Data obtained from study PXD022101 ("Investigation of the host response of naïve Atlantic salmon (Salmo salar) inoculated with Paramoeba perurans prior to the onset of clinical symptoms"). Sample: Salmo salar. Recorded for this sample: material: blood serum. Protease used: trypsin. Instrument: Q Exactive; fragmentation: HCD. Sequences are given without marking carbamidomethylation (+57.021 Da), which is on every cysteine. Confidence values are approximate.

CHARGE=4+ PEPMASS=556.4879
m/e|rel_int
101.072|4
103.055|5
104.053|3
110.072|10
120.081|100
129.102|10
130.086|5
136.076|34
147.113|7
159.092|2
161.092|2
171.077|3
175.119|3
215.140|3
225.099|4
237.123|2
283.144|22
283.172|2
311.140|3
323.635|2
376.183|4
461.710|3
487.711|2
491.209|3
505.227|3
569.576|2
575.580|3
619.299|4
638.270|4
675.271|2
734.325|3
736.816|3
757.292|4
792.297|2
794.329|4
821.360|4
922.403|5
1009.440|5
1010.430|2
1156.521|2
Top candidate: FYTSHN[+0.9840]GMQFSTSDKDNDK (95%)
PTMs: deamidation on N6; Chemical formula: C94H135N25O36S; Calculated mass: 2221.9222 Da; Error: +0.1 ppm; Intensity explained: 87%; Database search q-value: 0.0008; Precursor neutral mass: 2221.922 Da; Stretches of unproven order: F1-Y2, T3-S4, G7-Q9, N17-D18
Peak labels:
m/z 147.11: y1
m/z 376.18: y3
m/z 491.21: y4
m/z 619.30: y5
m/z 734.33: y6
m/z 821.36: y7
m/z 922.40: y8
m/z 461.71: y8++
m/z 1009.44: y9
m/z 505.23: y9++
m/z 1156.52: y10
m/z 736.82: y13++
m/z 794.33: y14++
m/z 575.58: y15+++
m/z 638.27: y17+++
m/z 311.14: b2
m/z 129.10: y1-H2O
m/z 130.09: y1-NH3
m/z 283.14: a2
m/z 225.10: SH internal
m/z 101.07: imm. Q
m/z 104.05: imm. M
m/z 110.07: imm. H
m/z 120.08: imm. F
m/z 136.08: imm. Y